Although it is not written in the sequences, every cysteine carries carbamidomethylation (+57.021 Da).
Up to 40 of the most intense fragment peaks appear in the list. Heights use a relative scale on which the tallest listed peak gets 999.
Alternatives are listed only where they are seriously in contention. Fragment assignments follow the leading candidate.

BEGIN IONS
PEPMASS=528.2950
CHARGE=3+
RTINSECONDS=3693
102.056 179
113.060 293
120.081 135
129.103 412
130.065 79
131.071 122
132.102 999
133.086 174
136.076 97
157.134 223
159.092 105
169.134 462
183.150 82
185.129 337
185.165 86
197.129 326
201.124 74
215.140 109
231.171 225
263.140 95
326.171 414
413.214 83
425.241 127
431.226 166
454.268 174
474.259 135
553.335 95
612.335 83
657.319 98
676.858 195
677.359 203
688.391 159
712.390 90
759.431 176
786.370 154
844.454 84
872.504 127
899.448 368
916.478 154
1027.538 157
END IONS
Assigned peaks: y1 at 132.102, y2 at 231.171, b5 at 431.226, b7 at 657.319, b8 at 786.370, b9 at 899.448, b10 at 1027.538, b12 2+ at 612.335, b13 2+ at 676.858, b5-H2O at 413.214, int PVE at 326.171, int PVEV at 425.241, int KPVE at 454.268, imm(E) at 102.056, b13 2+ isotope at 677.359
Possible peptides:
1. KGASSPEEIKPVEVL, probability 0.99
Modified residues: none; Matched intensity: 46%; Cleavages seen: 8 of 14; Protein match: Small ribosomal subunit protein bS20c (AXG93_1881s1280, A0A176W485); Location: 120-134; Protein's organism: Marchantia polymorpha; Cleavage: one end was not made by the enzyme; Order not shown by the fragments: K1-S5, P6-E7, P11-V12

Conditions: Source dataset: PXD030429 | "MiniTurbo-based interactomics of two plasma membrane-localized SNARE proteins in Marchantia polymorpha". Sample from Marchantia polymorpha. The sample was digested using trypsin. Instrument: Q Exactive (fragmentation by HCD).